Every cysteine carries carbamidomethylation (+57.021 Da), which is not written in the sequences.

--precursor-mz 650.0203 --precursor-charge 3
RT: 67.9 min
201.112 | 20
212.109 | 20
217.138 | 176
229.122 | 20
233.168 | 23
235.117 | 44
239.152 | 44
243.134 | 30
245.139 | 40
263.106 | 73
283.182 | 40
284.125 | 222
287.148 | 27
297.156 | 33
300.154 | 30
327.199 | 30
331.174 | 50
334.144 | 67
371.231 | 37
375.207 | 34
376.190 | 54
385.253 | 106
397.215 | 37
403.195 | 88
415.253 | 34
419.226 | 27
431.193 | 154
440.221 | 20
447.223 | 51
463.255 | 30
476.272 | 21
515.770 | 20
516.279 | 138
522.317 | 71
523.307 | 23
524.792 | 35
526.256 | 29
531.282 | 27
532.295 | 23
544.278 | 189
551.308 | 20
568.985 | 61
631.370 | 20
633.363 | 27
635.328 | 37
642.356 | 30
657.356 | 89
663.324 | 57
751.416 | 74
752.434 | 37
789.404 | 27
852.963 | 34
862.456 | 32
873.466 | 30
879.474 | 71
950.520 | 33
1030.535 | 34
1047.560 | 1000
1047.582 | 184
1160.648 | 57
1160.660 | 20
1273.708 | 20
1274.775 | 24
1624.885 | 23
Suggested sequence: MIPADFLIPAQTQHPIR
Probability: 0.90
Calculated monoisotopic mass: 1947.0400 Da
Precursor mass error: -0.5 ppm
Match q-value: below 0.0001
Neutral mass: 1947.039 Da
Annotation:
  385.253 y3
  522.317 y4
  751.416 y6
  879.474 y7
  950.520 y8
  1047.560 y9
  1160.648 y10
  862.456 y7-NH3
  1030.535 y9-NH3
  515.770 y9-NH3++
  217.138 a2
  284.125 int PAD
  297.156 int PAQ
  447.223 int ADFL
  526.256 int PAQTQ
  657.356 int PADFLI

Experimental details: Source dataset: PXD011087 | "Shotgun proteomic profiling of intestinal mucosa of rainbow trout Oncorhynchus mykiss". Source species: Oncorhynchus mykiss. The sample: material: posterior intestinal mucosa; treatment: Yersinia ruckeri biotype 2 (A7959-11) bath exposure; time: 3 days post exposure; extract: FASP tryptic digest. enzyme=trypsin. Mass spectrometer: TripleTOF 5600.